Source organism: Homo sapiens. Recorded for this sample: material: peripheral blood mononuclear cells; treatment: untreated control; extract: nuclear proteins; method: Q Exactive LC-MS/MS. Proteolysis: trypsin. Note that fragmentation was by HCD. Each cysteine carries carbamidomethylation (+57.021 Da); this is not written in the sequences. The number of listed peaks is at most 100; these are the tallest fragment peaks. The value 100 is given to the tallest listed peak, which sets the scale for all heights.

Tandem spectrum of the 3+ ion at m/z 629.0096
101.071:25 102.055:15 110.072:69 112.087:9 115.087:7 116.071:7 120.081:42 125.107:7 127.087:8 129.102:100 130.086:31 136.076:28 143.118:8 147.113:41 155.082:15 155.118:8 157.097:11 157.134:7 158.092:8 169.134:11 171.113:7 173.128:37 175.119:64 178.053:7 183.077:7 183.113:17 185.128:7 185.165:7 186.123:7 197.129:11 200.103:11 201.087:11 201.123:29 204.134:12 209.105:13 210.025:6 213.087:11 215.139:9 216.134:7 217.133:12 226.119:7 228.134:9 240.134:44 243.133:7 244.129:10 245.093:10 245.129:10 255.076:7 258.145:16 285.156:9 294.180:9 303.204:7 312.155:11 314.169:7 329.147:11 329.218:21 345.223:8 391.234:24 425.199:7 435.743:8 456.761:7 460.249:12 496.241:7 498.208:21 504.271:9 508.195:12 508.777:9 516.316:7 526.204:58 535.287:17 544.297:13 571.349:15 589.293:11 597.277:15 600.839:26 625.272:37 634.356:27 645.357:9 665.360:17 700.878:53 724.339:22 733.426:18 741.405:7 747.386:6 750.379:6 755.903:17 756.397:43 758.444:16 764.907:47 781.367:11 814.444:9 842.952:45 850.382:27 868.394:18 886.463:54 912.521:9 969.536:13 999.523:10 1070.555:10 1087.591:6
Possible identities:
1. LSGVQAELALQEESVRR: confident, 99%
Modified residues: none
Error: +0.3 ppm
Protein match: Rootletin (CROCC, Q5TZA2)
Species: Homo sapiens
Measured neutral mass: 1884.007 Da
Order not fixed by the main ion series: L10-R16
Fragment matches: y1 = 175.119; y8++ = 508.777; y9 = 1087.591; y9++ = 544.297; y10++ = 600.839; y11++ = 665.360; y12++ = 700.878; y13++ = 764.907; y14++ = 814.444; y15++ = 842.952; y16++ = 886.463; b2 = 201.123; b3 = 258.145; y1-NH3 = 158.092; y8-NH3 = 999.523; y9-NH3 = 1070.555; y9-H2O++ = 535.287; y13-H2O++ = 755.903; y13-NH3++ = 756.397; b2-H2O = 183.113; b3-H2O = 240.134; a2 = 173.128; int SGV-H2O = 226.119; int SGV = 244.129; int GVQ = 285.156; int AEL = 314.169; int QAE = 329.147; imm Q = 101.071; imm E = 102.055; imm R-NH3 = 112.087